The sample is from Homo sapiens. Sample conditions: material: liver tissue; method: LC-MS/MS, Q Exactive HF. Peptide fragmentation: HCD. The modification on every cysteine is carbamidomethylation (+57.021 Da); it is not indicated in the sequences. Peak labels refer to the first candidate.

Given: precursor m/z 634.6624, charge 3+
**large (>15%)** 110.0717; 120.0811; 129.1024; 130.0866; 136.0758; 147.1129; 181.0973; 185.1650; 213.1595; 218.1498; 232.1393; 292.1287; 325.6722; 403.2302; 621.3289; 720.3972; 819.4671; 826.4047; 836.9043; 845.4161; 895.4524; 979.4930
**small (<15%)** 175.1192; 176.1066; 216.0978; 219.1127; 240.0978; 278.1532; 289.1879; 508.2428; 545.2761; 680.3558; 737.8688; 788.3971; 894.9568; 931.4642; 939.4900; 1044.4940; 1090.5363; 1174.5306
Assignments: {"129.1024": "y1-H2O", "130.0866": "y1-NH3", "147.1129": "y1", "185.1650": "a2", "213.1595": "b2", "218.1498": "y2", "289.1879": "y3", "403.2302": "y4", "680.3558": "y12²⁺", "737.8688": "y13²⁺", "788.3971": "y14²⁺", "836.9043": "y15-NH3²⁺", "845.4161": "y15²⁺", "894.9568": "y16²⁺", "895.4524": "y16²⁺ 13C"}
Peptide call: IVNTDELGRDCLINAAK (confidence 0.99)
Modifications: only the fixed ones
Elemental formula: C79H136N24O28S
Theoretical neutral mass: 1900.9677 Da
Explained intensity: 43%
From protein: T-complex protein 1 subunit alpha (TCP1, P17987)
Observed mass: 1900.965 Da
Residues whose order the peaks leave open: E6-I13